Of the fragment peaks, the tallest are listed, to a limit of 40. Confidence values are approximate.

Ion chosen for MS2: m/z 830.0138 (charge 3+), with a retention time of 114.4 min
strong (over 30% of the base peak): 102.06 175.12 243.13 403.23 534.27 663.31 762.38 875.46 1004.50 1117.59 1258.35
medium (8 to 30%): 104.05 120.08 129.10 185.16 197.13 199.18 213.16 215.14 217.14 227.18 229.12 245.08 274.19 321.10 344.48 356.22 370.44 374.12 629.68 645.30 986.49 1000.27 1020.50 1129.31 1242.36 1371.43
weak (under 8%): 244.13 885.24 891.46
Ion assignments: y1 +R 175.12; y2 +V 274.19; y3 +E 403.23; y4 +M 534.27; y5 +E 663.31; y6 +V 762.38; y7 +L 875.46; y8 +E 1004.50; y9 +L 1117.59; b5 885.24; b6 +D 1000.27; b7 +E 1129.31; b8 +E 1258.35; b9 +L 1371.43; y5-H2O 645.30; y8-H2O 986.49; internal LV-CO 185.16; internal LL-CO 199.18; internal LV 213.16; internal EL-CO 215.14; internal LL 227.18; internal VE 229.12; internal EL 243.13; internal DE 245.08; internal ELL 356.22; internal DEE 374.12; Imm-E 102.06; Imm-M 104.05
Proposed sequence: C[Glutathione]DM[Oxidation]VDDEELLELVEMEVR
Assignment confidence: 85%
Modified residues: glutathionylation on C1 and oxidation on M3; Calculated mass: 2487.0161 Da; Backbone bonds with an ion: 13 of 17; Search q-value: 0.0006; Order not shown by the fragments: C1-D5

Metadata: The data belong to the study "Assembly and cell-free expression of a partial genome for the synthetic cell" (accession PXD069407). A multicistronic plasmid carrying several genes relevant to a synthetic cell, forming a partial minimal genome, was expressed in the recombinant PURE cell-free system. Sample details: material: cell-free expression reaction (PURE system); time: 16 h at 37 °C; extract: tryptic digest. Protein digestion was performed with trypsin. Analysis was carried out on Q Exactive.